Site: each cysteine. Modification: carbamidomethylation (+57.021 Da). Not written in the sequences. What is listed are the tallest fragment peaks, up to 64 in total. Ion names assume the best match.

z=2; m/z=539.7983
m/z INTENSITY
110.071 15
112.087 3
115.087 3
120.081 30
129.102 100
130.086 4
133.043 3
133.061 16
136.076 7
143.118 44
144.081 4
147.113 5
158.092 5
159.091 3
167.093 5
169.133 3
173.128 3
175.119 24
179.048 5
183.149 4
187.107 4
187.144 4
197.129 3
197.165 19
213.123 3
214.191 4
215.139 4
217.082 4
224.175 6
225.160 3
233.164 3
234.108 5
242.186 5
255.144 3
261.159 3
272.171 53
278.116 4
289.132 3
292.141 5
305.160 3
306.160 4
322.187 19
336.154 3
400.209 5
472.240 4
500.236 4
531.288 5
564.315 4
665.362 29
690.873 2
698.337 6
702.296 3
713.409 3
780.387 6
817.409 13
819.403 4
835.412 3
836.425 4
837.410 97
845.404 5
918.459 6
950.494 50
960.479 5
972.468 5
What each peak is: 175.119 [y1 +R], 322.187 [y2 +F], 564.315 [y4 +IE], 665.362 [y5 +T], 780.387 [y6 +D], 837.410 [y7 +G], 950.494 [y8 +I], 242.186 [b2 +KI], 158.092 [y1-NH3], 305.160 [y2-NH3], 819.403 [y7-H2O], 224.175 [b2-H2O], 225.160 [b2-NH3], 214.191 [a2], 531.288 [precursor-NH3^2], 187.144 [TI-CO internal], 197.129 [TI-H2O internal], 215.139 [TI internal], 217.082 [DT internal], 112.087 [imm(R-NH3)], 120.081 [imm(F)]
Hits:
1. KIGDTIEFR (99%)
PTMs: none
Chemical formula: C48H79N13O15
Matched intensity: 44%
From protein: NADH-cytochrome b5 reductase 3 (CYB5R3, P07514)
Location: 135-143
Taxon: Bos taurus
Residues the ladder does not order: I6-E7

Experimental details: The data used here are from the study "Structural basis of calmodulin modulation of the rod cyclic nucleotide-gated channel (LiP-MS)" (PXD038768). The specimen is from Bos taurus. Experimental condition: material: rod outer segment membranes. Proteins were subjected to digestion with trypsin. Instrument and fragmentation method: Orbitrap Exploris 480, HCD.